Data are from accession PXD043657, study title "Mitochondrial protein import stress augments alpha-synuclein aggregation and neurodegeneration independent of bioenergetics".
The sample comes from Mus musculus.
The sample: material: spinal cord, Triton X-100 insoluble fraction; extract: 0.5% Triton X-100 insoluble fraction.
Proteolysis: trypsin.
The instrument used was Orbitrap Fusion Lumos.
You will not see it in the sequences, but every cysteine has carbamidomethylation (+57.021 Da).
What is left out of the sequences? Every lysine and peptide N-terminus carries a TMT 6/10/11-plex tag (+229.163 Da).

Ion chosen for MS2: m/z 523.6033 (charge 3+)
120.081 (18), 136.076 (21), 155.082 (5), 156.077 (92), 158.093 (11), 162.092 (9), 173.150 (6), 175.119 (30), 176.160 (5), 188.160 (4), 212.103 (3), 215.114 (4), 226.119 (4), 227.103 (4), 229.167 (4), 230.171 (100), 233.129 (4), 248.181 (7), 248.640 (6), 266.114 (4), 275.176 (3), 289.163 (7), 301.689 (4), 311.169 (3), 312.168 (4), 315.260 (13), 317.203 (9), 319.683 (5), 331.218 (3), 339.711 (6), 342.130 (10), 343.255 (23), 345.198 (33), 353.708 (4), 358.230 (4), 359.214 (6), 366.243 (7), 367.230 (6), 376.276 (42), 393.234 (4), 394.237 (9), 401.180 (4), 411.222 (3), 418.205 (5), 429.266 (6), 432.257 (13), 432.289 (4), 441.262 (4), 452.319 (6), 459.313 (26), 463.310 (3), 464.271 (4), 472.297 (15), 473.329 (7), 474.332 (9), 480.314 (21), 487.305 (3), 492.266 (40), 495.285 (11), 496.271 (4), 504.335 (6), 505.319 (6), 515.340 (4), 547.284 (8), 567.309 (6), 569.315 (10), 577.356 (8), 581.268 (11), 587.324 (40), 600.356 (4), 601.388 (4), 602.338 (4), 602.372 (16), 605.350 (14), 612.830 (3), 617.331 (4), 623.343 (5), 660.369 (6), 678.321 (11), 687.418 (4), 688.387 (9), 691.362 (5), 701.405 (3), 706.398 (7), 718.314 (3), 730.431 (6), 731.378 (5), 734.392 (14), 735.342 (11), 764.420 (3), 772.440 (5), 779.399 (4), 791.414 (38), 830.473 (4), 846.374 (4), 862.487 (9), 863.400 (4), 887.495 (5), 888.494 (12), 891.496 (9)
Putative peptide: N(deam)FITQGPYENR [firm]
Chemical formula: C67[13C]4H106N17[15N]O22; Calculated mass: 1567.7834 Da; Precursor mass error: +3.0 ppm; Share of listed intensity explained: 34%; Cleavages seen: 10 of 10; Observed mass: 1567.788 Da; Stretches of unproven order: none
Peak labels:
  120.08 imm. F
  136.08 imm. Y
  158.09 y1-NH3
  175.12 y1
  230.17 whole tag
  289.16 y2
  317.20 a1
  345.20 b1
  401.18 y3-NH3
  418.21 y3
  464.27 a2
  492.27 b2
  577.36 a3
  581.27 y4
  605.35 b3
  678.32 y5
  688.39 b4-H2O
  706.40 b4
  718.31 y6-NH3
  735.34 y6
  846.37 y7-NH3
  863.40 y7